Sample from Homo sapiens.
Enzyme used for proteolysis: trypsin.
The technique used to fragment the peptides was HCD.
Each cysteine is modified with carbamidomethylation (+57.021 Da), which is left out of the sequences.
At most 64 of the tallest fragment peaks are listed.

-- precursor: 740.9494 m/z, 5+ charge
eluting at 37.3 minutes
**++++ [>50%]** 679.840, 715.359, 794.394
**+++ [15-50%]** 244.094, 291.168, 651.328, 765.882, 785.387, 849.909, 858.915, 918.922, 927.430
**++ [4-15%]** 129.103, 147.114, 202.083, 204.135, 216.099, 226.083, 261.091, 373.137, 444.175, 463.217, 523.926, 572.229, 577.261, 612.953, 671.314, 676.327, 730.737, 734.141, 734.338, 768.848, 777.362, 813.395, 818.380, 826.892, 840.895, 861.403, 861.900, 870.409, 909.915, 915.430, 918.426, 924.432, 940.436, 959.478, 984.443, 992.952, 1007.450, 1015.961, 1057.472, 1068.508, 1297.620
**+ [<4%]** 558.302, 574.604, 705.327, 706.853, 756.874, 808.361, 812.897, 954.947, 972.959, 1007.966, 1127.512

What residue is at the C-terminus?
Lysine, symbol K.

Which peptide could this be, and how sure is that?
{"NEEAQVHDKLNSGMVSNMEGTAGGERPSVVNGDSGK": "99%"}

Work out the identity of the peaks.
y1 (147.114), y2 (204.135), y3 (291.168), y5 (463.217), y6 (577.261), y7 (676.327), y10 (959.478), y11++ (558.302), y13++ (651.328), y14++ (679.840), y15++ (715.359), y16++ (765.882), y17++ (794.394), y18++ (858.915), y19++ (924.432), b2 (244.094), b3 (373.137), b4 (444.175), b5 (572.229), b7 (808.361), b14++ (777.362), b15++ (826.892), b16++ (870.409), b17++ (927.430), b18++ (992.952), b19++ (1057.472), y1-H2O (129.103), y16-H2O++ (756.874), y17-H2O++ (785.387), y18-H2O++ (849.909), y19-H2O++ (915.430), y21-H2O++ (1015.961), b2-H2O (226.083), b14-NH3++ (768.848), b15-NH3++ (818.380), b16-H2O++ (861.403), b16-NH3++ (861.900), b17-H2O++ (918.426), b17-NH3++ (918.922), b18-NH3++ (984.443), b21-H2O++ (1127.512), a2 (216.099), int. NS (202.083), int. ME (261.091)

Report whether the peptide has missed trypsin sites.
1 in total, after K9.

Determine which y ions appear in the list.
y1, y2, y3, y5, y6, y7, y10, y11, y13, y14, y15, y16, y17, y18 and y19.